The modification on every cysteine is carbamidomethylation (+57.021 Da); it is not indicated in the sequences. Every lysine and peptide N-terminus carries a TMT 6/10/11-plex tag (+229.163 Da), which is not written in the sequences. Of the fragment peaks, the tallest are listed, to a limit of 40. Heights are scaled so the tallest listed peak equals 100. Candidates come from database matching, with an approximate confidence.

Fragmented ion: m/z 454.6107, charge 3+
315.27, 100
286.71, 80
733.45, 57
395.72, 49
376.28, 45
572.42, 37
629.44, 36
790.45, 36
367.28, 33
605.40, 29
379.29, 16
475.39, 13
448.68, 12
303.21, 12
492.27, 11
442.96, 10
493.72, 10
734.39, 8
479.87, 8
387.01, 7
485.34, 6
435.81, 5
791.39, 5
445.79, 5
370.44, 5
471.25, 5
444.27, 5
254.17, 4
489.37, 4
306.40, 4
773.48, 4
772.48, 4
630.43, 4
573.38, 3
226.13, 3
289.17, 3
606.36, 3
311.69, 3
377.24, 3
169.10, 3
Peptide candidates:
* DFLQGPVK, confident
Chemical formula: C58[13C]8H106N12[15N]2O16
Error: -1.3 ppm
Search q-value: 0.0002
Order not shown by the fragments: D1-F2
Fragment assignments: y4++ at 315.27; y3++ at 286.71; b4 at 733.45; b5++ at 395.72; y1 at 376.28; y3 at 572.42; y4 at 629.44; b5 at 790.45; b4++ at 367.28; b3 at 605.40; y5++ at 379.29; y2 at 475.39; p-H2O+++ at 448.68; b3++ at 303.21; b2 at 492.27; b7++ at 493.72; b4 13C at 734.39; b5 13C at 791.39; b6++ at 444.27; b5-H2O at 772.48; y4 13C at 630.43; y3 13C at 573.38; b3 13C at 606.36; y1 13C at 377.24

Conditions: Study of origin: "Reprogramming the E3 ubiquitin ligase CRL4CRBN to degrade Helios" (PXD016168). This one is from Homo sapiens. The study develops small-molecule molecular glues that reprogram the CRL4-CRBN E3 ligase to degrade the Treg transcription factor Helios. Global proteomics in Jurkat cells treated with DMSO (triplicate) or 1 µM of compound ALV1 or ALV2 for 4 hours assesses degradation selectivity, with all conditions multiplexed in one TMT 11-plex pool analysed as 24 fractions. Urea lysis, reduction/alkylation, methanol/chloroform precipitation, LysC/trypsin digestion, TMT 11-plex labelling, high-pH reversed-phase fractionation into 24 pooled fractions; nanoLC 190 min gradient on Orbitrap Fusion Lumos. Sample details: run type: fraction series; strain: Jurkat; material: cells; health: T-cell acute lymphoblastic leukemia cell line; time: 4 hours; tmt channels: vehicle (DMSO) x3, ALV1 1 µM, ALV2 1 µM; fraction: 11. The protein sample was treated with trypsin for digestion. The measurements used Orbitrap Fusion Lumos as the mass spectrometer and CID for fragmentation. Low-resolution MS/MS; allow 0.5 m/z on fragment masses.